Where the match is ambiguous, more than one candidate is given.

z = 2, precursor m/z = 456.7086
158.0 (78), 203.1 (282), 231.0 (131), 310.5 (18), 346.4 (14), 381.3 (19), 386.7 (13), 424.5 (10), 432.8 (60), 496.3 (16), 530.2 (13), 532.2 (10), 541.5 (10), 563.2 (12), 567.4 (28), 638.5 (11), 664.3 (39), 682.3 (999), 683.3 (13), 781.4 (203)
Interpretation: MVS[Formyl]ADAYK
Confidence: 90%
Formula: C39H61N9O14S
Bonds covered: 3 of 7
Neutral mass: 911.403 Da
Peak annotations: 682.3 y6+; 203.1 a2+; 781.4 y7+; 231.0 b2+; 664.3 y6-H2O+; 567.4 y5+; 683.3 y6+ M+1

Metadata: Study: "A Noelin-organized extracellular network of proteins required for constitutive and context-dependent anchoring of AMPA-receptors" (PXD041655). The study covers Mus musculus and Rattus norvegicus. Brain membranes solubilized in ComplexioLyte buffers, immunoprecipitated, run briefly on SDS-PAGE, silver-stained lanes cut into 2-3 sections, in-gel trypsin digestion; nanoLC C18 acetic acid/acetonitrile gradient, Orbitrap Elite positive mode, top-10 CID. Sample conditions: method: Orbitrap Elite, nanoLC-MS/MS, CID top-10, positive; genotype: wild type; treatment: affinity purification with anti-GluA1-4 antibody mix. Proteins were subjected to digestion with trypsin. How were the ions fragmented? By CID. MS2 resolution: low (0.5 m/z tolerance).